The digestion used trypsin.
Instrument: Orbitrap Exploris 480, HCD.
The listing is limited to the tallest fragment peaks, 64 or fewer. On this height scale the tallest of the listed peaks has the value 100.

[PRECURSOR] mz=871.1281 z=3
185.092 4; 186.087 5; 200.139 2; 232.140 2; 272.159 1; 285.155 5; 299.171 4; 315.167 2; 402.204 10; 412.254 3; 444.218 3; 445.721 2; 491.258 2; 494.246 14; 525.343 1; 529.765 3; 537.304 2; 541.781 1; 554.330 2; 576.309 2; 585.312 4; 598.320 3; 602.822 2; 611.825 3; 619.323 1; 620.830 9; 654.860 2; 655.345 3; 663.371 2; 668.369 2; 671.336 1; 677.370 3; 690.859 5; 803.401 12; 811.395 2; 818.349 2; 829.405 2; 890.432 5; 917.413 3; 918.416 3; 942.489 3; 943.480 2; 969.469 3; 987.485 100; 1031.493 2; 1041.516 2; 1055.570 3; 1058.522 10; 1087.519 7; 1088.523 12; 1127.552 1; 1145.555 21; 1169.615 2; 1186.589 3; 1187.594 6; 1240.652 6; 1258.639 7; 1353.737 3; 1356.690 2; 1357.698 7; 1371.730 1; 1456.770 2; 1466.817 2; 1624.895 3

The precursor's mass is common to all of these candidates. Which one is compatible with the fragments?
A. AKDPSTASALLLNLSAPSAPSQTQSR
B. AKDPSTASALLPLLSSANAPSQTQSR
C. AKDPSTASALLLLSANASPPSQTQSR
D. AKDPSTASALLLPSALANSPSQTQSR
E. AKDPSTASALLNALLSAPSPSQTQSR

The answer is AKDPSTASALLNALLSAPSPSQTQSR, option E. Matched b and y ion counts: 12 for A, 10 for B, 15 for C, 12 for D and 26 for E.

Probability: 99%
Peak identities: int PS = 185.092, b2 = 200.139, int SAL = 272.159, int LNA = 299.171, b3 = 315.167, y7(2+) = 402.204, int ALLN = 412.254, y8(2+) = 445.721, y4 = 491.258, y9(2+) = 494.246, y10(2+) = 529.765, b12-18(2+) = 576.309, b12(2+) = 585.312, b13-18(2+) = 611.825, b13(2+) = 620.830, b14-18(2+) = 668.369, b7 = 671.336, b14(2+) = 677.370, y7 = 803.401, b9-18 = 811.395, b9 = 829.405, y8 = 890.432, b10 = 942.489, y9-18 = 969.469, y9 = 987.485, b11 = 1055.570, y10 = 1058.522, y11-18 = 1127.552, y11 = 1145.555, b12 = 1169.615, b13 = 1240.652, y12 = 1258.639, b14 = 1353.737, y13 = 1371.730, b15 = 1466.817, b17 = 1624.895
Looks chimeric with: ANVVGLVGLVENMPDGR (2+, m/z 870.46): b2 = 186.087, y2 = 232.140, b3 = 285.155, y4 = 444.218, b6 = 554.330, y7 = 818.349, y8 = 917.413, y10 = 1087.519, y11 = 1186.589, y13 = 1356.690